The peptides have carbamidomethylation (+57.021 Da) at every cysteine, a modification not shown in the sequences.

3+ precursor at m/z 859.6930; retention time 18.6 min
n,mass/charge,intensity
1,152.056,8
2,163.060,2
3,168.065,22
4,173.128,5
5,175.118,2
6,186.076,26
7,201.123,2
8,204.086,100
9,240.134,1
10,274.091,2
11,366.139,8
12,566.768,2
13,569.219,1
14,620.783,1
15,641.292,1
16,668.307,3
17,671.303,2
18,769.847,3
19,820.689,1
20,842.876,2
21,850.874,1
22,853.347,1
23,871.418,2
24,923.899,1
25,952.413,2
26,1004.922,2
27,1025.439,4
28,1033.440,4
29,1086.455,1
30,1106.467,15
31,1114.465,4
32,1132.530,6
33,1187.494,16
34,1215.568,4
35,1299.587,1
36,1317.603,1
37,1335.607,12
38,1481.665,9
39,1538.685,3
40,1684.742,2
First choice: N(+1444.53)FTVACQHR, very likely, 90%
Precursor error: -0.4 ppm | Intensity explained: 74% | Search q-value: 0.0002 | Observed mass: 2576.057 Da
Fragment assignments: 168.065 oxonium HexNAc-2H2O, 173.128 internal TV-CO, 175.118 y1, 186.076 oxonium HexNAc-H2O, 201.123 internal TV, 204.086 oxonium HexNAc, 366.139 oxonium HexHexNAc, 566.768 Y0^2, 668.307 Y1^2, 671.303 y5, 769.847 Y2^2, 842.876 Y2+Fuc^2, 850.874 Y3^2, 871.418 y7, 1132.530 Y0, 1335.607 Y1, 1481.665 Y1+Fuc, 1538.685 Y2, 1684.742 Y2+Fuc

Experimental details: Protease used: trypsin. Fragmentation was done with HCD.